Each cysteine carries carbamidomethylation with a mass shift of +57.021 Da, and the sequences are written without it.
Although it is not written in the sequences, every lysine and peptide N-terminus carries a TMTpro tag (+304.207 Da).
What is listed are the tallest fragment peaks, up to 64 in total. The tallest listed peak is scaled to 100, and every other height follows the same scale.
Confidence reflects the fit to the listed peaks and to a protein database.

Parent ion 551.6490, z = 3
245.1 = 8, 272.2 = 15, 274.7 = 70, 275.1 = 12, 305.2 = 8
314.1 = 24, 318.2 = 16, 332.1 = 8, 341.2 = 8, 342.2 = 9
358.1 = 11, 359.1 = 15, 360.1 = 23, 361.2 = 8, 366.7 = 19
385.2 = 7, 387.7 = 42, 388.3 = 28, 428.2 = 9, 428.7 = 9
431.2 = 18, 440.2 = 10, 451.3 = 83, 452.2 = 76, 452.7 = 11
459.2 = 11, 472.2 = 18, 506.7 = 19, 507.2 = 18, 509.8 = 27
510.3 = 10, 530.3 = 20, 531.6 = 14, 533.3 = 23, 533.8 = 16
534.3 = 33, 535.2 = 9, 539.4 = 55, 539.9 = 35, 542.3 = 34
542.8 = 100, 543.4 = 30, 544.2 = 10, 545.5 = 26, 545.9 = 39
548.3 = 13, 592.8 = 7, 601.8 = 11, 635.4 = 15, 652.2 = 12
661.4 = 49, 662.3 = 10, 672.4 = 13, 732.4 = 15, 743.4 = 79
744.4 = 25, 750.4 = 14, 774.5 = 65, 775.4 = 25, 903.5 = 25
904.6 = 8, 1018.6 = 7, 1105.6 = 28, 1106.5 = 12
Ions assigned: [(451.3, "y1 +K"), (635.4, "y3 +SP"), (750.4, "y4 +D"), (440.2, "y5^2+ +E"), (661.4, "b4"), (774.5, "b5 +L"), (387.7, "b5^2+"), (903.5, "b6 +E"), (1018.6, "b7 +D"), (509.8, "b7^2+"), (732.4, "y4-H2O"), (592.8, "b9-H2O^2+"), (274.7, "y2^2+ or b3^2+"), (530.3, "b3-H2O or y2-H2O"), (548.3, "b3 or y2"), (601.8, "b9^2+ or y8-H2O^2+"), (1105.6, "b8 or y7"), (545.9, "precursor-H2O^3+"), (662.3, "b4 13C"), (775.4, "b5 13C"), (904.6, "b6 13C")]
ID: AGDLLEDSPK
Confidence: confident, 99%
Lower-ranked matches: nothing close
PTMs: only the fixed ones | Chemical formula: C60[13C]14H123N13[15N]4O24 | Precursor mass error: -1.6 ppm | Share of listed intensity explained: 38% | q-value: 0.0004 | Source protein: Hepatoma-derived growth factor (HDGF, P51858) | Position in protein: 158-167 | Protein's organism: Homo sapiens | Order taken from the database: A1-L4, S8-P9

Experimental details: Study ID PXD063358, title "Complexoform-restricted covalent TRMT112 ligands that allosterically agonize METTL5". Sampled organism(s): Homo sapiens. Experimental condition: strain: Ramos; material: cells; extract: streptavidin enrichment of probe-labelled proteins (protein-directed ABPP); method: TMT multiplex, MS3, Orbitrap; multiplexed conditions: DMSO or competitors FWG-1A, FWG-1B, FWG-2A, FWG-2B (50 µM, 3 h) followed by alkyne probes FWG-3A, FWG-3B, FWG-4A, FWG-4B (10 µM, 1 h); fraction: 05. Proteolysis: trypsin. The technique used to fragment the peptides was CID. Expect fragment mass errors of up to 0.5 m/z.